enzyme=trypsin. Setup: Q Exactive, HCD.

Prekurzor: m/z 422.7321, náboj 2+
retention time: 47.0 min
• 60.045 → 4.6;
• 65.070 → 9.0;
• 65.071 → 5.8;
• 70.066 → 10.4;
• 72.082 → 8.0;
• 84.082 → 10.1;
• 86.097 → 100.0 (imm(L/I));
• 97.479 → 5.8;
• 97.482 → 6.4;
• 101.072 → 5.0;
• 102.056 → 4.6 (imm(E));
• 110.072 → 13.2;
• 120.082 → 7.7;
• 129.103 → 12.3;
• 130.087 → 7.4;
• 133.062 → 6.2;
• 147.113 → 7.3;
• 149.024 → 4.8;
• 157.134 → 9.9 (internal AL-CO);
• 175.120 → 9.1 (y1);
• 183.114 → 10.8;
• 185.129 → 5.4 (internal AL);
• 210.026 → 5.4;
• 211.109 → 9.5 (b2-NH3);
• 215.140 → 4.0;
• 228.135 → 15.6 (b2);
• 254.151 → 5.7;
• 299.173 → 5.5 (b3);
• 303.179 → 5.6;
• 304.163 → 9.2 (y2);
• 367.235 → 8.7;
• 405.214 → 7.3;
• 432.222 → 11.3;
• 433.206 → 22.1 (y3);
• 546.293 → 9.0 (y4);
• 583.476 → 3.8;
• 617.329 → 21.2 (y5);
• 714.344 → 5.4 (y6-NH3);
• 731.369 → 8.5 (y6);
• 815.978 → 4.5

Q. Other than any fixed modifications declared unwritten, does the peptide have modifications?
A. No modifications to list.

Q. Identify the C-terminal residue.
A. R, arginine.

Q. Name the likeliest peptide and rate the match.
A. LNALEER
Probability: 99%
Other candidates: nothing close

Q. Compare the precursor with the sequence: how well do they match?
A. The error is +5.5 ppm relative to the theoretical m/z of 422.7298.